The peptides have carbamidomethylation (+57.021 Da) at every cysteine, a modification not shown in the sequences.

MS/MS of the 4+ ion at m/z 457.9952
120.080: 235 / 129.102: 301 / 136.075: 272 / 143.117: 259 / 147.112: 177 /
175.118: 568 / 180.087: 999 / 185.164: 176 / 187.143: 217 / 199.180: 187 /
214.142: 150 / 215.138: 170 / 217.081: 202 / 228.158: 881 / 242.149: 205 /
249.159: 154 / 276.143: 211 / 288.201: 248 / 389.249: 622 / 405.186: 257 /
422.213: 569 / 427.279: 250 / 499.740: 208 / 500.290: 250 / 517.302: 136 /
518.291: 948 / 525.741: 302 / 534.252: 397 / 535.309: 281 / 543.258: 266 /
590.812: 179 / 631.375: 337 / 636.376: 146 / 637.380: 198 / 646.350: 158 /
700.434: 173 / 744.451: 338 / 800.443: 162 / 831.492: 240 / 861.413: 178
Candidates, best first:
1. [Acetyl]-HLEINPDHSIIETLR (fairly confident, 90%)
Calculated monoisotopic mass: 1827.9479 Da | Precursor mass error: +2.1 ppm | Bond coverage: 9 of 14
Explained peaks: [(175.118, "y1"), (288.201, "y2"), (389.249, "y3"), (499.740, "b8++"), (518.291, "y4"), (534.252, "b9-H2O++"), (543.258, "b9++"), (590.812, "y10++"), (631.375, "y5"), (744.451, "y6"), (831.492, "y7"), (861.413, "b7")]

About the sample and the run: Sample species: Homo sapiens. The sample: run type: fraction series; strain: HEK293; material: cells; dose: 1 mg peptide; fraction: 03. The peptides result from digestion with trypsin. Peptide fragmentation: HCD.